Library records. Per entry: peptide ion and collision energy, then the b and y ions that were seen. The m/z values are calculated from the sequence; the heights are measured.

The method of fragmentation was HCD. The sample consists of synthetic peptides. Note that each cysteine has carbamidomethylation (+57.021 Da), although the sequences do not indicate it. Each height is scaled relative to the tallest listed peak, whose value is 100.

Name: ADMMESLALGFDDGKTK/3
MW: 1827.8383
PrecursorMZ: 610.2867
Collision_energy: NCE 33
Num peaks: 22
147.113 8 y1
187.071 28 b2
248.160 8 y2
318.112 14 b3
405.703 3 y7^2+
433.277 19 y4
434.214 5 y8^2+
490.756 10 y9^2+
548.304 19 y5
582.817 3 y11^2+
626.333 9 y12^2+
663.331 21 y6
690.854 9 y13^2+
756.374 14 y14^2+
810.399 21 y7
821.894 3 y15^2+
867.421 100 y8
980.505 50 y9
1051.542 39 y10
1164.626 8 y11
1251.658 12 y12
1380.701 3 y13

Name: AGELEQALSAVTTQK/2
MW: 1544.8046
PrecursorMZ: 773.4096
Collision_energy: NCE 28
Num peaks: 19
129.066 10 b2
147.113 28 y1
258.108 49 b3
275.171 12 y2
371.193 31 b4
376.219 19 y3
477.267 55 y4
500.235 24 b5
523.796 13 y10^2+
576.335 20 y5
628.294 17 b6
647.372 25 y6
699.331 25 b7
734.404 100 y7
812.415 27 b8
847.488 89 y8
918.525 95 y9
1046.584 73 y10
1175.627 52 y11

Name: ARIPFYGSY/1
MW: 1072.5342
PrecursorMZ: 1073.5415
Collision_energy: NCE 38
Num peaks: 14
182.081 17 y1
228.146 100 b2
269.113 17 y2
326.135 11 y3
341.230 20 b3
489.198 11 y4
585.351 6 b5
636.266 4 y5
733.319 23 y6
748.414 2 b6
805.436 4 b7
846.403 4 y7
892.468 8 b8
1002.504 2 y8

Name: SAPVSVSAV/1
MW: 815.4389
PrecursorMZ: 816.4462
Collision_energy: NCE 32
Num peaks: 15
118.086 4 y1
159.076 26 b2
189.123 10 y2
256.129 100 b3
276.155 34 y3
355.198 53 b4
375.224 6 y4
442.230 36 b5
462.256 16 y5
541.298 37 b6
561.324 1 y6
628.330 11 b7
658.377 68 y7
699.367 5 b8
729.414 1 y8

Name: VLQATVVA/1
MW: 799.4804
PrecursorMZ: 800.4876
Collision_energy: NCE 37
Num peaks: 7
189.123 13 y2
213.160 57 b2
288.192 1 y3
341.218 100 b3
412.255 28 b4
513.303 16 b5
612.372 3 b6

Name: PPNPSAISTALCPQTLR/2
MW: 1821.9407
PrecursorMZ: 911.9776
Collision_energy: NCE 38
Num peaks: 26
175.119 26 y1
195.113 21 b2
288.203 2 y2
309.156 71 b3
389.251 5 y3
406.208 3 b4
493.241 10 b5
564.278 19 b6
614.362 36 y5
677.362 8 b7
757.903 5 y14^2+
764.394 2 b8
774.393 25 y6
863.451 2 y16^2+
887.477 24 y7
936.479 3 b10
958.514 30 y8
1049.563 2 b11
1059.562 30 y9
1146.594 100 y10
1209.593 2 b12
1259.678 39 y11
1330.715 24 y12
1417.747 16 y13
1514.800 46 y14
1628.842 9 y15

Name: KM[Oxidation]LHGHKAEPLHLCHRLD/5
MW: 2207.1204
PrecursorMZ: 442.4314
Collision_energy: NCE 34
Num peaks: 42
134.045 17 y1
195.114 17 b3^2+
247.129 5 y2
263.644 4 b4^2+
270.648 8 y4^2+
276.138 3 b2
283.490 2 b7^3+
292.155 4 b5^2+
307.169 2 b8^3+
317.492 9 y7^3+
350.183 3 b9^3+
350.663 11 y5^2+
360.684 12 b6^2+
382.534 5 b10^3+
387.538 19 y9^3+
389.222 3 b3
403.230 20 y3
407.205 27 y6^2+
424.732 5 b7^2+
460.250 13 b8^2+
465.915 4 b12^3+
475.735 100 y7^2+
496.930 5 y12^3+
524.771 8 b9^2+
526.281 3 b4
532.277 24 y8^2+
540.289 38 y4
542.616 6 y13^3+
561.623 11 y14^3+
580.803 61 y9^2+
607.309 14 y15^3+
629.840 3 b11^2+
645.325 7 y10^2+
680.843 14 y11^2+
698.369 3 b12^2+
700.320 49 y5
720.361 4 b6
744.891 8 y12^2+
813.404 31 y6
813.420 31 y13^2+
950.463 8 y7
1160.599 1 y9

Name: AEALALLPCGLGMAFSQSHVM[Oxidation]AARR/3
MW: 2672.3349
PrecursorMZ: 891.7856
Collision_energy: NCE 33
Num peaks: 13
175.119 26 y1
201.087 39 b2
272.124 61 b3
385.208 25 b4
456.245 31 b5
569.329 22 b6
782.877 8 y14^2+
996.472 100 y18^2+
1053.014 22 y19^2+
1071.548 4 y9
1109.556 20 y20^2+
1145.074 16 y21^2+
1201.616 7 y22^2+